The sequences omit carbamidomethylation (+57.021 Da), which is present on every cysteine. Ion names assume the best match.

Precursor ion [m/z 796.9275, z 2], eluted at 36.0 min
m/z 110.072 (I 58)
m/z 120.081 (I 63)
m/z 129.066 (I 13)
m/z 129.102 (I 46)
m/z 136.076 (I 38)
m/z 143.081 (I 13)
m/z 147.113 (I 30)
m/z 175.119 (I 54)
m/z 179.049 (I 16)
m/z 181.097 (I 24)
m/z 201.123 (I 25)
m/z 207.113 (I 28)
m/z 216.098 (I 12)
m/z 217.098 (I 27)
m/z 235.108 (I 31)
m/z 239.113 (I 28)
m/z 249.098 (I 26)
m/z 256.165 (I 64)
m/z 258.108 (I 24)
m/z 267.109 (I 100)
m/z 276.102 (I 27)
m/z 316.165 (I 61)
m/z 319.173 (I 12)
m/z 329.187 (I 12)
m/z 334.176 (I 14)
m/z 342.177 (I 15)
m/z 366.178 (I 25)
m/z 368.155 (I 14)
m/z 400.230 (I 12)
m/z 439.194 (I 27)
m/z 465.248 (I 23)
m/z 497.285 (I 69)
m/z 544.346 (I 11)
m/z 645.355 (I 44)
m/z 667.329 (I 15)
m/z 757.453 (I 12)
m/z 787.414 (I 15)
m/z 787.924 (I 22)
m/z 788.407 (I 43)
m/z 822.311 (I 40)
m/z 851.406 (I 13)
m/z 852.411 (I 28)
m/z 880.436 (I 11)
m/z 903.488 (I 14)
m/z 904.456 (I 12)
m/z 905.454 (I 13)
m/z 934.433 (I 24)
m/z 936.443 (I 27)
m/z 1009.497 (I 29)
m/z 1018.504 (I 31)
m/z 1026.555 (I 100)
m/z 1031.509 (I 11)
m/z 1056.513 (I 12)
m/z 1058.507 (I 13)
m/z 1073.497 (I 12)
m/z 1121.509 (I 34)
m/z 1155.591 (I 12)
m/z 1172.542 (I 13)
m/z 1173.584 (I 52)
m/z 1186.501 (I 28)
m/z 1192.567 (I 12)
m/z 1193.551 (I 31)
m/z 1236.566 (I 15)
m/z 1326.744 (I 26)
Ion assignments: H immonium = 110.072, y1-H2O = 129.102, y1 = 147.113, a2 = 239.113, b2-H2O = 249.098, b2 = 267.109, b3 = 368.155, b4 = 439.194, y5 = 544.346, b13^2+ = 667.329, y7 = 757.453, p-H2O^2+ = 787.924, p-NH3^2+ = 788.407, y10 = 1026.555, y13 = 1326.744
Potential peptides:
- HETAKPGDNVGLNIK | 99%
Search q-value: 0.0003
Protein: Tr-type G domain-containing protein (PANT1444_LOCUS10410, A0A7S0ELL7)

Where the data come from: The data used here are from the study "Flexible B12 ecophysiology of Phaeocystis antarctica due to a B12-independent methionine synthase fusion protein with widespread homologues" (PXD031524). Derived from Phaeocystis antarctica. Tryptic digests of culture proteins; trap and C18 reverse-phase nano-LC (140 min gradient) on a Q Exactive Orbitrap, data-dependent top-10 MS2, label-free. Cleaved with trypsin. Source instrument: Q Exactive.